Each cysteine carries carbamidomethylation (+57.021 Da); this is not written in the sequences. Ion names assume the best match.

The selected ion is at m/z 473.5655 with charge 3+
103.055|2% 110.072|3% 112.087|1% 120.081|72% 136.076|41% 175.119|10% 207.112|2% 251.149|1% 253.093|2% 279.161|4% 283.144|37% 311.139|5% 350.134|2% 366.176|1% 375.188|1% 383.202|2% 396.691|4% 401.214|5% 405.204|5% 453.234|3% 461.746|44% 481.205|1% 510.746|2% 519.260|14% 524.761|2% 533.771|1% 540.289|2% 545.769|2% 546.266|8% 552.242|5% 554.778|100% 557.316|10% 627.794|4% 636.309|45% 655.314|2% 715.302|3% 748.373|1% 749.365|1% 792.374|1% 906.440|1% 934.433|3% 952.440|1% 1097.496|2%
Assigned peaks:
554.778	y9++
120.081	imm. F
636.309	y10++
461.746	y7++
136.076	imm. Y
283.144	a2+
519.260	y8++
175.119	y1+
557.316	y4+
546.266	y9-NH3++
311.139	b2+
401.214	y3+
405.204	y6++
627.794	y10-NH3++
396.691	y6-NH3++
279.161	y4++
453.234	y7-NH3++
110.072	imm. H
545.769	y9-H2O++
655.314	y5-NH3+
540.289	y4-NH3+
510.746	y8-NH3++
350.134	YAD internal
383.202	y3-H2O+
253.093	HD internal
112.087	imm. R-NH3
792.374	y6-NH3+
366.176	DLH internal
481.205	DLHD internal
251.149	LH internal
Candidates:
- FYADLHDRPER [high]
Modified residues: none
Share of listed intensity explained: 95%

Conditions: Source organism: Toxoplasma gondii RH. Sample conditions: strain: RH Δku80 TATi; material: tachyzoites; treatment: biotin; dose: 150 µM; time: 24 h; medium: ED1 medium in human foreskin fibroblasts; extract: streptavidin pulldown. Proteins were digested with trypsin. Instrument | Q Exactive.